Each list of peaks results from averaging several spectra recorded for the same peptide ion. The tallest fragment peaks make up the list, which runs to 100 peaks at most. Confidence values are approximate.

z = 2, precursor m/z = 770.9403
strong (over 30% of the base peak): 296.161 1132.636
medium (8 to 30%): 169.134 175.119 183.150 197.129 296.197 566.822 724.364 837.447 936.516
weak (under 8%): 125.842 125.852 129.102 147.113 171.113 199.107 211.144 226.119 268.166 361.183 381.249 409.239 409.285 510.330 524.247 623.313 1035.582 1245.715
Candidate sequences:
1. [+27.9949]-GLPIPVVITVYADR | 99%
Formula: C72H117N17O20
Monoisotopic mass: 1539.8661 Da
Explained intensity: 95%
Bonds covered: 11 of 13
Source protein: Large ribosomal subunit protein uL11 (rplK, P0A7J7)
Position in protein: 52-65
Protein's organism: Escherichia coli
Order taken from the database: G1-L2, A12-D13
Fragment annotation:
  1132.636 y10
  296.161 b3
  936.516 y8
  183.150 internal LP-CO
  197.129 internal PV
  837.447 y7
  169.134 internal PV-CO
  724.364 y6
  296.197 internal PVV
  175.119 y1
  566.822 y10++
  211.144 internal LP
  524.247 y4
  623.313 y5
  1035.582 y9
  361.183 y3
  1245.715 y11
  409.285 internal IPVV
  171.113 a2
  199.107 b2
  268.166 a3
  510.330 internal PVVIT

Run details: Source organism: Escherichia coli. These are HCD spectra.